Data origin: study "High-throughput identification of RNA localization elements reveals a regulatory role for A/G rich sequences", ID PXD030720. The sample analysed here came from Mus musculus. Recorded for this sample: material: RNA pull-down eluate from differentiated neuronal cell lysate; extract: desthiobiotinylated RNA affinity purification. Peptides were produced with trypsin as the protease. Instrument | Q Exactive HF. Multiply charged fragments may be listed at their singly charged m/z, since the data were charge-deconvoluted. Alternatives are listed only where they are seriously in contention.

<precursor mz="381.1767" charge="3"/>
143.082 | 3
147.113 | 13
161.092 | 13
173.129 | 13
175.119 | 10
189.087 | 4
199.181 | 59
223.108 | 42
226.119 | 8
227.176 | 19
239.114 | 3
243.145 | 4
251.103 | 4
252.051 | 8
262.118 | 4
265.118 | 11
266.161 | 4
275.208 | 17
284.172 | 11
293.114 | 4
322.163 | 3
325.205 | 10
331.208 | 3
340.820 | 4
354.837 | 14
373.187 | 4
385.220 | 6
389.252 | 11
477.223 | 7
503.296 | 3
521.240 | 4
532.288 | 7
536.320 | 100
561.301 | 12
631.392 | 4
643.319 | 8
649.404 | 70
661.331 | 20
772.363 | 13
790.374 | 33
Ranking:
- TSYEEFTHK	0.99
Mods: none
Calculated monoisotopic mass: 1140.5088 Da
Share of listed intensity explained: 24%
Bond coverage: 7 of 8
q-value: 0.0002
Order not fixed by the main ion series: T1-S2
Fragment matches: y_1 = 147.113, a_2 = 161.092, b_2 = 189.087, y_2-H2O = 266.161, y_2 = 284.172, y_5-H2O 2+ = 322.163, y_3 = 385.220, y_7 2+ = 477.223, y_4 = 532.288, y_5-H2O = 643.319, y_5 = 661.331, y_6-H2O = 772.363, y_6 = 790.374